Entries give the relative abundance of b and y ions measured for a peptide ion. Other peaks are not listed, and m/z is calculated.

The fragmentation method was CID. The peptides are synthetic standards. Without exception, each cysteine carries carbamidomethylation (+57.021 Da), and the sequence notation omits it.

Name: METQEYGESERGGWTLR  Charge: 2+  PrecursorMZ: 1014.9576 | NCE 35
288.203	1	y2
362.138	1	b3
389.251	2	y3
490.197	1	b4
531.278	10	y9^2
575.330	4	y4
619.239	4	b5
624.310	3	y11^2
632.352	5	y5
689.373	32	y6
699.286	1	b12^2
705.842	41	y12^2
727.796	1	b13^2
770.363	5	y13^2
782.303	3	b6
834.392	3	y14^2
839.324	1	b7
845.474	17	y7
871.360	2	b15^2
884.916	100	y15^2
927.902	1	b16^2
949.437	2	y16^2
968.367	5	b8
974.517	3	y8
1055.399	1	b9
1061.549	16	y9
1184.441	2	b10
1190.591	1	y10
1247.613	2	y11
1340.542	11	b11
1397.564	2	b12
1410.676	2	y12
1454.585	3	b13
1539.719	1	y13
1640.665	5	b14
1741.712	3	b15
1854.796	10	b16

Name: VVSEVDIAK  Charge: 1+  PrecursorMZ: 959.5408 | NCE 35
286.176	2	b3
331.234	27	y3
415.219	36	b4
446.261	53	y4
514.287	23	b5
545.329	49	y5
629.314	100	b6
674.372	17	y6
742.398	54	b7
761.404	81	y7
813.435	30	b8
860.472	6	y8

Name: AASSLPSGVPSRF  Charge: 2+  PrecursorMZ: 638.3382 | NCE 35
230.114	1	b3
317.146	1	b4
322.187	1	y2
375.201	1	y7^2
409.219	1	y3
423.727	3	y8^2
430.230	28	b5
480.269	1	y9^2
506.272	57	y4
527.282	1	b6
555.799	3	b12^2
567.301	4	y11^2
602.820	1	y12^2
605.341	2	y5
614.314	1	b7
662.362	2	y6
671.336	1	b8
749.394	2	y7
770.404	30	b9
846.447	100	y8
867.457	1	b10
954.489	1	b11
959.531	2	y9
1046.563	1	y10
1110.590	1	b12
1133.595	1	y11

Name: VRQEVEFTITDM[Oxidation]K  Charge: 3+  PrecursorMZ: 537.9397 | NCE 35
205.091	1	y3^2
255.615	1	y4^2
256.177	2	b2
257.143	1	b4^2
294.148	19	y2
306.677	6	b5^2
312.157	9	y5^2
362.681	10	y6^2
371.198	16	b6^2
384.235	1	b3
409.175	29	y3
436.215	30	y7^2
444.732	44	b7^2
495.256	46	b8^2
500.736	5	y8^2
510.223	100	y4
513.278	9	b4
550.271	1	y9^2
551.798	37	b9^2
602.322	51	b10^2
612.346	15	b5
623.307	43	y5
659.836	3	b11^2
678.821	1	y11^2
724.355	28	y6
733.353	26	b12^2
741.389	31	b6
756.872	1	y12^2
871.423	12	y7
888.457	10	b7
989.505	8	b8
1000.466	3	y8
1102.589	1	b9

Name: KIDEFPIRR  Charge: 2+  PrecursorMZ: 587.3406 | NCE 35
175.119	20	y1
242.186	4	b2
271.182	14	y4^2
317.166	1	b5^2
331.220	2	y2
344.716	46	y5^2
357.213	29	b3
409.238	100	y6^2
422.234	2	b7^2
444.304	3	y3
466.751	40	y7^2
486.256	16	b4
500.285	6	b8^2
523.293	37	y8^2
541.357	34	y4
633.324	9	b5
688.425	46	y5
730.377	5	b6
817.468	40	y6
843.461	5	b7
932.495	13	y7
999.562	55	b8
1045.579	5	y8